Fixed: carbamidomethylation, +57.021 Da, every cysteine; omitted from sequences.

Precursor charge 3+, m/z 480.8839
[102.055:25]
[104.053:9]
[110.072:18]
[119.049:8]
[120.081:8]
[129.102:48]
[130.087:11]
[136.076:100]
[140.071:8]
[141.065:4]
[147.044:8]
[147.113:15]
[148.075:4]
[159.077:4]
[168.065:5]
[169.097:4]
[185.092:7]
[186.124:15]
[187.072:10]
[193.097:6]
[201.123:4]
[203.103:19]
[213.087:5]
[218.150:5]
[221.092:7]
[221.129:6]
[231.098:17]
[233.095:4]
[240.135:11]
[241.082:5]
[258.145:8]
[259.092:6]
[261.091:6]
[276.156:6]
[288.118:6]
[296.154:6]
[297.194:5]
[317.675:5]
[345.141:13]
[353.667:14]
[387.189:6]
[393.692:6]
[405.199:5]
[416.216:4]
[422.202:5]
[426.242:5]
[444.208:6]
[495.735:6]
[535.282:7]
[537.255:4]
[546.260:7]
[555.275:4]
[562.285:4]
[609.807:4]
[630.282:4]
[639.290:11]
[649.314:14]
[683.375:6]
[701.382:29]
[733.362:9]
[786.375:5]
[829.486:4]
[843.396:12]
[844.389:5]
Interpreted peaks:
- imm(E), 102.055
- imm(H), 110.072
- imm(F), 120.081
- y1-H2O, 129.102
- y1-NH3, 130.087
- imm(Y), 136.076
- y1, 147.113
- a2, 193.097
- y2-NH3, 201.123
- y2, 218.150
- b2, 221.092
- internal GET, 288.118
- internal TEN, 345.141
- y7^2, 393.692
- y8^2, 422.202
- y4-NH3, 444.208
- y9^2, 495.735
- y10-H2O^2, 537.255
- y10^2, 546.260
- y5, 562.285
- y12-H2O^2, 630.282
- y12^2, 639.290
- y6, 649.314
- y7, 786.375
- y8, 843.396
Ranked matches:
  YGETFGHSTENAK - 99%
Mods: none; Mass error: -1.3 ppm; Matched intensity: 54%; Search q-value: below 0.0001; Observed mass: 1439.630 Da

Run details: Taxonomy: Dreissena rostriformis bugensis. The proteins had been digested by trypsin. Which instrument? Q Exactive HF-X.